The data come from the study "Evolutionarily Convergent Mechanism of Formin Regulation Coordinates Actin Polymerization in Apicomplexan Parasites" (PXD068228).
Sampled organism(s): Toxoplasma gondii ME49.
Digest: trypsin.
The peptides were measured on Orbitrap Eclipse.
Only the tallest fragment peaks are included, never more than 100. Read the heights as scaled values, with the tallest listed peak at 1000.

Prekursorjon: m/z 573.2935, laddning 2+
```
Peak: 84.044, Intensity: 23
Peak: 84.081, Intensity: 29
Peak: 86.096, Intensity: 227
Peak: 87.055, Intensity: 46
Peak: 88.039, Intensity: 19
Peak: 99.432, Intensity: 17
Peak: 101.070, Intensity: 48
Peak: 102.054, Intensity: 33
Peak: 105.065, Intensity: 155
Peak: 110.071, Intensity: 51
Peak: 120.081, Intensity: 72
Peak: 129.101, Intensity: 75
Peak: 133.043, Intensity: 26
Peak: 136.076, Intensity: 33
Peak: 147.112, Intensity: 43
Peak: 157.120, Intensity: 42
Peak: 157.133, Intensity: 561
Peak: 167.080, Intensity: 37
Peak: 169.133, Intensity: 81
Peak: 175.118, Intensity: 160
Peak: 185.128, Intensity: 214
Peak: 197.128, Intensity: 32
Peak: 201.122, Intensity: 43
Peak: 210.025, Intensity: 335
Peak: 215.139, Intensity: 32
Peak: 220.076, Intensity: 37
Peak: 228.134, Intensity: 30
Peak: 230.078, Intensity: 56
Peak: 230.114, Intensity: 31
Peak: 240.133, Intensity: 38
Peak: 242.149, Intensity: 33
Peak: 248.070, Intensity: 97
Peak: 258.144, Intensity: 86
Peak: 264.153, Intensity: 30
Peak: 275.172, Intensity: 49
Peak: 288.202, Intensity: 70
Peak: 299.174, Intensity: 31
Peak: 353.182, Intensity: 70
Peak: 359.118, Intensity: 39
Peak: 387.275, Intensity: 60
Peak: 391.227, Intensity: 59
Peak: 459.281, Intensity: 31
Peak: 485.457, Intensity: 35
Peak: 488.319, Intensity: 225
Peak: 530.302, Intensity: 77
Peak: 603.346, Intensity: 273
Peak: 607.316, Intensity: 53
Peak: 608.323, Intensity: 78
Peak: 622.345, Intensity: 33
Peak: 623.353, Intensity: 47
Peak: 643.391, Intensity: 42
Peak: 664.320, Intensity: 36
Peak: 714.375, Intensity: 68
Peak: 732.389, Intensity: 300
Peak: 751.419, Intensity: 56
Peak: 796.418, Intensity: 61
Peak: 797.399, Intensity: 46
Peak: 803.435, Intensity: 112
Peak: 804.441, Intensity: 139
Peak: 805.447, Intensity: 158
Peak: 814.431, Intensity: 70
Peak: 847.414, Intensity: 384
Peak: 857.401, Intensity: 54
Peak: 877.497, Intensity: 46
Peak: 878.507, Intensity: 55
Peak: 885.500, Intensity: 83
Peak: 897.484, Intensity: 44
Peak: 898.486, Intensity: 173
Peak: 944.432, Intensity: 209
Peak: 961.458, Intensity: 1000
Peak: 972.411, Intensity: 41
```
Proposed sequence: ALNDEDTVLR (99%)
Chemical formula: C47H80N14O19
Intensity explained: 56%
Bond coverage: 8 of 9
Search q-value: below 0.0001
Protein: Transmembrane protein (TGME49_230910, S8GKD0)
Taxon: Toxoplasma gondii
Measured neutral mass: 1144.572 Da
Ions assigned:
m/z 175.118: y1+
m/z 288.202: y2+
m/z 387.275: y3+
m/z 488.319: y4+
m/z 603.346: y5+
m/z 732.389: y6+
m/z 847.414: y7+
m/z 961.458: y8+
m/z 185.128: b2+
m/z 299.174: b3+
m/z 714.375: y6-H2O+
m/z 944.432: y8-NH3+
m/z 157.133: a2+
m/z 201.122: internal TV
m/z 228.134: internal LN
m/z 230.078: internal ND
m/z 359.118: internal NDE
m/z 84.044: immonium E-H2O
m/z 86.096: immonium L/I
m/z 87.055: immonium N
m/z 88.039: immonium D
m/z 102.054: immonium E